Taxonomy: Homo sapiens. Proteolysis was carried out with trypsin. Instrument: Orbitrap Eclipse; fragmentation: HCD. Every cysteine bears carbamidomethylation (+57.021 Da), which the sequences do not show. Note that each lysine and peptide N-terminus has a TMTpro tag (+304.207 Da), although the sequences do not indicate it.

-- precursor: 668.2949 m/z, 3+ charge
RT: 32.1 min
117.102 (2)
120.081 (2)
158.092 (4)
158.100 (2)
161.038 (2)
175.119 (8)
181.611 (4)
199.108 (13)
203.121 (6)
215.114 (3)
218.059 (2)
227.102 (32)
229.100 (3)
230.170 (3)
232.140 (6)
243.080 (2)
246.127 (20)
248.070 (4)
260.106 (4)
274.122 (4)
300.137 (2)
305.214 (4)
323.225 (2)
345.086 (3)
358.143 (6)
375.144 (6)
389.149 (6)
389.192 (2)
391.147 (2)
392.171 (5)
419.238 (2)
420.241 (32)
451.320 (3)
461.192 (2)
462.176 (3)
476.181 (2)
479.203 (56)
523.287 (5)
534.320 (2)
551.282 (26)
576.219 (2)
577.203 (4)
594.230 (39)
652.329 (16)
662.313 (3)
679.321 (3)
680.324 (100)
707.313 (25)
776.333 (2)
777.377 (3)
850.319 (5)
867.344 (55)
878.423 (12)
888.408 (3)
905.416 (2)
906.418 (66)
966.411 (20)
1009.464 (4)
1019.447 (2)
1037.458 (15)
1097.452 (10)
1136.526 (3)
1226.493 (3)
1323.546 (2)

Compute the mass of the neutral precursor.
2001.863 Da. Working: subtract the proton mass 1.00728 from the m/z, then multiply by 3.

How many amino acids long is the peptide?
It contains 14 residues.

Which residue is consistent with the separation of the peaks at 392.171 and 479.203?
It works out to 87.032, which fits serine (S) (residue mass 87.032).

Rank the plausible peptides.
DMEPEMVCIDSCGR
Probability: 0.99

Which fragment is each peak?
175.119: y1+; 232.140: y2+; 392.171: y3+; 479.203: y4+; 594.230: y5+; 707.313: y6+; 867.344: y7+; 966.411: y8+; 1097.452: y9+; 1226.493: y10+; 1323.546: y11+; 420.241: b1+; 551.282: b2+; 680.324: b3+; 777.377: b4+; 906.418: b5+; 1037.458: b6+; 1136.526: b7+; 158.092: y1-NH3+; 215.114: y2-NH3+; 375.144: y3-NH3+; 461.192: y4-H2O+; 462.176: y4-NH3+; 576.219: y5-H2O+; 577.203: y5-NH3+; 850.319: y7-NH3+; 662.313: b3-H2O+; 888.408: b5-H2O+; 1019.447: b6-H2O+; 523.287: a2+; 652.329: a3+; 878.423: a5+; 1009.464: a6+; 199.108: internal EP-CO; 218.059: internal CG; 227.102: internal EP; 246.127: internal CI-CO; 248.070: internal SC; 260.106: internal VC; 274.122: internal CI; 358.143: internal MEP; 389.149: internal CID; 391.147: internal MVC; 476.181: internal CIDS; 305.214: tag ion

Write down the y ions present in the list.
y1, y2, y3, y4, y5, y6, y7, y8, y9, y10 and y11.

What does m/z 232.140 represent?
Identity of m/z 232.140: y2+ - the last 2 residues (GR), charge 1+.

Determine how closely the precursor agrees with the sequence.
theoretical_mz=668.2936; error=+2.0 ppm.

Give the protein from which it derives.
Exosome complex component RRP40 (EXOSC3, Q9NQT5), residues 173 to 186.